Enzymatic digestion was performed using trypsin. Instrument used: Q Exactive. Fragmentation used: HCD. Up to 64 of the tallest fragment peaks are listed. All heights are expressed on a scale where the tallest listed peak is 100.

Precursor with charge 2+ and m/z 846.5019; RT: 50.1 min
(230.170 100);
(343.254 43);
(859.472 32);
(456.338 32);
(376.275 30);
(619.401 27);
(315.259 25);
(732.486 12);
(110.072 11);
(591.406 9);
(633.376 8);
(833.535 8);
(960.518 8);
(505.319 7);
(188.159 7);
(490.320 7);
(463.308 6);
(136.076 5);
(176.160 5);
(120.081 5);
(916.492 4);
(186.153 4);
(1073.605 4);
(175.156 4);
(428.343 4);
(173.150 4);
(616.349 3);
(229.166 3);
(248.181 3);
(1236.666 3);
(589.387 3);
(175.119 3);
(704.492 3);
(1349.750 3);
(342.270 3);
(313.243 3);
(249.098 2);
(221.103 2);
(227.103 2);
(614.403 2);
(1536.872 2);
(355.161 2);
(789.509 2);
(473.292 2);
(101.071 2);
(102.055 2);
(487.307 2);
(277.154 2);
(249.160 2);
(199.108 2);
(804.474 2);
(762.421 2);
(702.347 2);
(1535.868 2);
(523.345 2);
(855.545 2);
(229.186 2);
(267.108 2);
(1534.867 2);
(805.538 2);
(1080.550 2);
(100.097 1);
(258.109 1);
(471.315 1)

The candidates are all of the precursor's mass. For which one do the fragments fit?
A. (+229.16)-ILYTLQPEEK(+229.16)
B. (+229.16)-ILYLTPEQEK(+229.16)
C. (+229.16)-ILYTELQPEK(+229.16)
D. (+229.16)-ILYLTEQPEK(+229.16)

B, which is (+229.16)-ILYLTPEQEK(+229.16). b and y ions with a match: 10 for A, 14 for B, 8 for C and 12 for D.

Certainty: very high
Fragment annotation: 101.071 -> immonium Q, 102.055 -> immonium E, 136.076 -> immonium Y, 199.108 -> int(TP), 227.103 -> int(PE), 230.170 -> tag ion, 249.160 -> int(LY-CO), 258.109 -> int(EQ), 277.154 -> int(LY), 315.259 -> a1, 343.254 -> b1, 355.161 -> int(PEQ), 376.275 -> y1, 428.343 -> a2, 456.338 -> b2, 487.307 -> y2-H2O, 505.319 -> y2, 591.406 -> a3, 616.349 -> y3-NH3, 619.401 -> b3, 633.376 -> y3, 704.492 -> a4, 732.486 -> b4, 762.421 -> y4, 805.538 -> a5, 833.535 -> b5, 859.472 -> y5, 960.518 -> y6, 1073.605 -> y7, 1236.666 -> y8, 1349.750 -> y9